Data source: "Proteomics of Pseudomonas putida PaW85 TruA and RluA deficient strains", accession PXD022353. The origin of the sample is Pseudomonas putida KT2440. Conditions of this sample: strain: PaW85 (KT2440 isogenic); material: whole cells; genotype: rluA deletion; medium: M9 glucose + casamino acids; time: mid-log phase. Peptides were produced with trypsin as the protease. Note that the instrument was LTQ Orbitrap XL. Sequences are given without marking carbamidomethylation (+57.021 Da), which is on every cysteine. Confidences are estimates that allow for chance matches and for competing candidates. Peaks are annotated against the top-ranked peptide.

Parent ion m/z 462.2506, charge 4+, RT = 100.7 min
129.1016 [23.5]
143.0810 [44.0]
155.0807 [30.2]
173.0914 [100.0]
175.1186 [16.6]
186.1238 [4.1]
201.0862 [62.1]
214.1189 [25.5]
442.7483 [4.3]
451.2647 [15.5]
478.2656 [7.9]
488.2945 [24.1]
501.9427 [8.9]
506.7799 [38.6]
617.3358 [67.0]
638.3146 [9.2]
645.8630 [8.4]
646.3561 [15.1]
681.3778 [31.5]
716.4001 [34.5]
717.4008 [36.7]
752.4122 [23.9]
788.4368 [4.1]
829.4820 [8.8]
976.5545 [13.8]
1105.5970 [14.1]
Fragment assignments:
- AA internal, 143.0810
- a2, 173.0914
- y1, 175.1186
- GK internal, 186.1238
- b2, 201.0862
- AAA internal, 214.1189
- y13 3+, 478.2656
- y4, 488.2945
- y14 3+, 501.9427
- y5, 617.3358
- y11 2+, 645.8630
- y12 2+, 681.3778
- y6, 716.4001
- y14 2+, 752.4122
- y7, 829.4820
- y8, 976.5545
- y9, 1105.5970
Suggested sequence: AEAAAAAGKEFLVENAKR
Reliability: confident
Other possibilities: none found
Mods: none | Molecular formula: C80H132N24O26 | Monoisotopic mass: 1844.9745 Da | Share of listed intensity explained: 74% | Bonds covered: 12 of 17 | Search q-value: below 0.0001 | Neutral mass: 1844.973 Da | Order not shown by the fragments: A1-E2, G8-K9, N15-K17